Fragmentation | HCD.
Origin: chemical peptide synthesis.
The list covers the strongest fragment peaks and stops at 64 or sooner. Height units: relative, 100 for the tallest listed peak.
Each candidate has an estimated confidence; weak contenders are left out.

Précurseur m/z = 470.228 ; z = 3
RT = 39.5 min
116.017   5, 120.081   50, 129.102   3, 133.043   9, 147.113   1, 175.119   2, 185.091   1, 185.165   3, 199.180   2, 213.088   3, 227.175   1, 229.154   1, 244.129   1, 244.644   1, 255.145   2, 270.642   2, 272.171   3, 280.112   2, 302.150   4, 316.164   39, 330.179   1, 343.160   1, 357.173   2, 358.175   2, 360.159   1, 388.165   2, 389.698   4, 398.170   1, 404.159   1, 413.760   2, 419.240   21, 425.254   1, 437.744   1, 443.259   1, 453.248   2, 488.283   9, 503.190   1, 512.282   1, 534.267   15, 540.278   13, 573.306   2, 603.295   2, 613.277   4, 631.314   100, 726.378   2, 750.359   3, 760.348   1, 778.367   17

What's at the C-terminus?
Arginine [R].

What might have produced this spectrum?
1. KDGGLC[Carbamidomethyl]FPDFPR	0.99

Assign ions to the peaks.
F immonium 120.081
C(cam) immonium 133.043
y1 175.119
int PD-CO 185.091
int PD 213.088
b2 244.129
y2-NH3 255.145
y2 272.171
y5(2+) 316.164
a4 330.179
int DGGL 343.160
b4 358.175
int GGLC[Carbamidomethyl] 388.165
y6(2+) 389.698
y3 419.240
b5-H2O 453.248
y4 534.267
b6-H2O 613.277
y5 631.314
b7-H2O 760.348